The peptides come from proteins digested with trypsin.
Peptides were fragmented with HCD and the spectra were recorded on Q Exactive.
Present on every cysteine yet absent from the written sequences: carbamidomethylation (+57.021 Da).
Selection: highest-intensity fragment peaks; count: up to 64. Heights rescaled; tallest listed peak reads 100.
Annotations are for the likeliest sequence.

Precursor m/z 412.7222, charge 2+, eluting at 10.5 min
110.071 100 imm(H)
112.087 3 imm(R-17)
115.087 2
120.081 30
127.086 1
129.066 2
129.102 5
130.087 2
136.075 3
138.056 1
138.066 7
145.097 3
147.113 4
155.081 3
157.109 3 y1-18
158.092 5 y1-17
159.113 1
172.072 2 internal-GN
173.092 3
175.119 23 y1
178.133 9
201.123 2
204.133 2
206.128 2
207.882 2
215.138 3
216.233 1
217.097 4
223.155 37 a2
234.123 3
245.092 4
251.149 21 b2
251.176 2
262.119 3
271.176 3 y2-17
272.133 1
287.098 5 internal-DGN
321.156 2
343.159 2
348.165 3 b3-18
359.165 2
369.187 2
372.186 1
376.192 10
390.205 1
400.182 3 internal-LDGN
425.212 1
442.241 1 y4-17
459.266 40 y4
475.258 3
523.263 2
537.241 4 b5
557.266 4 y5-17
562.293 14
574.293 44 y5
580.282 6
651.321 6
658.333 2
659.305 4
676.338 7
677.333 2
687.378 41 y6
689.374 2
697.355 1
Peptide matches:
- HLDGNIR - 99%
Matched intensity: 66%
Bond coverage: 5 of 6
Observed mass: 823.430 Da
Stretches of unproven order: G4-N5